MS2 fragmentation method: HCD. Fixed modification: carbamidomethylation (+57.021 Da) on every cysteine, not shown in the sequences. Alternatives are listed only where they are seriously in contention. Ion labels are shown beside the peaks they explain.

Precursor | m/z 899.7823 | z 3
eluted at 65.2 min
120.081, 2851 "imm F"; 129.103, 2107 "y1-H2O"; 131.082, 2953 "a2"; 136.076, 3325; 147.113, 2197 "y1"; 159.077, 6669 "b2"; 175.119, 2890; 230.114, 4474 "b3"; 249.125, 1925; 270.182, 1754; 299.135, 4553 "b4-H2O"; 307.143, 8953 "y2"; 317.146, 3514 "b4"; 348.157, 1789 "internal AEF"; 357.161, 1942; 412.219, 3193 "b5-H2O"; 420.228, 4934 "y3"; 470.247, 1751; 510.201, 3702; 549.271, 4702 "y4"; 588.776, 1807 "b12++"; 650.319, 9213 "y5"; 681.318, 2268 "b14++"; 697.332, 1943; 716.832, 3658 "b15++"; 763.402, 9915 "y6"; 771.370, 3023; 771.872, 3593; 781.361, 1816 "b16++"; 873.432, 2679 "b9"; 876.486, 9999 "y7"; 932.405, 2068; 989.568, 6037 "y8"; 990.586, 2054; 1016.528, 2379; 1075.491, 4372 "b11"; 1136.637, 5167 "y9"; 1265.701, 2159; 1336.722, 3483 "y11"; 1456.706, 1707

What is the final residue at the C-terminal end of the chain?
K = lysine.

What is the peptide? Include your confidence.
SAASIGKEESDTGQAEFLLLTELCK
Conf.: 0.99

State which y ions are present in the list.
y1, y2, y3, y4, y5, y6, y7, y8, y9 and y11.

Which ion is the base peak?
Ion y7 is the peak at m/z 876.486: the last 7 residues (LLTELCK), charge 1+.

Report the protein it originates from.
Cyclin-G-associated kinase (GAK, O14976), residues 103 to 127.

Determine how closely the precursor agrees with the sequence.
Error in ppm: +1.3 (calculated m/z 899.7811).